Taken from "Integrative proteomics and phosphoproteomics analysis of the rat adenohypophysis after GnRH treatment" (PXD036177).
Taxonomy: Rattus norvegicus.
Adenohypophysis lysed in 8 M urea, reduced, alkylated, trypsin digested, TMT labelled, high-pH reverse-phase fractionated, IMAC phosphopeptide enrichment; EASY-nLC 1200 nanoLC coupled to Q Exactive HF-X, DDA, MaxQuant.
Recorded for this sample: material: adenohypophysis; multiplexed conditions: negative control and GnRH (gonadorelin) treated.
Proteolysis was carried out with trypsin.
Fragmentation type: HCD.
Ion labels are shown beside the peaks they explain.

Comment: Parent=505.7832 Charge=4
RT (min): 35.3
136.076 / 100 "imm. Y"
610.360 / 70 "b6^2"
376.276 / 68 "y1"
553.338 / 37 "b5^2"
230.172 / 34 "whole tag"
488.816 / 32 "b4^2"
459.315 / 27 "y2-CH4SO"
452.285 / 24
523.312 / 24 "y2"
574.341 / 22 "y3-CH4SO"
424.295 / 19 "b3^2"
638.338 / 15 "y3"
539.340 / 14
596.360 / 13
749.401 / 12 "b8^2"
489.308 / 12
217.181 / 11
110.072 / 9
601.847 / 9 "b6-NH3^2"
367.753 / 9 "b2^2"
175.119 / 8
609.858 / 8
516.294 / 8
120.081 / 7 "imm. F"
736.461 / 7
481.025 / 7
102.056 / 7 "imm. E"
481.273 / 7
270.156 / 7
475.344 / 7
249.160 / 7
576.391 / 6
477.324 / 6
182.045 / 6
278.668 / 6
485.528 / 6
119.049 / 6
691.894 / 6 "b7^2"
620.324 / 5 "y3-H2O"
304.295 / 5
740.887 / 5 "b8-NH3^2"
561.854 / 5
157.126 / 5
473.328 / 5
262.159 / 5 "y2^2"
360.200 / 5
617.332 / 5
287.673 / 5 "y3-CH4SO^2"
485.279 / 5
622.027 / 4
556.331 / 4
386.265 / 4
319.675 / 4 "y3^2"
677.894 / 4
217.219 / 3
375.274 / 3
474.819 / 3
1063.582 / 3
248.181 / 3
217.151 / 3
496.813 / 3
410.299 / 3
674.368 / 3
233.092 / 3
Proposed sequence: [TMT6plex]-FK[TMT6plex]LEENYDM[Oxidation]K[TMT6plex] - 99%
Modifications: a TMT 6/10/11-plex tag on the N-terminus, a TMT 6/10/11-plex tag on K2, oxidation on M9 and a TMT 6/10/11-plex tag on K10; Elemental formula: C83[13C]12H149N16[15N]3O26S; Calculated monoisotopic mass: 2019.0955 Da; Mass error: +4.0 ppm; Matched intensity: 66%; Protein: Serpin B6 (Serpinb6a, A0ABK0LM84); Protein positions: 340-349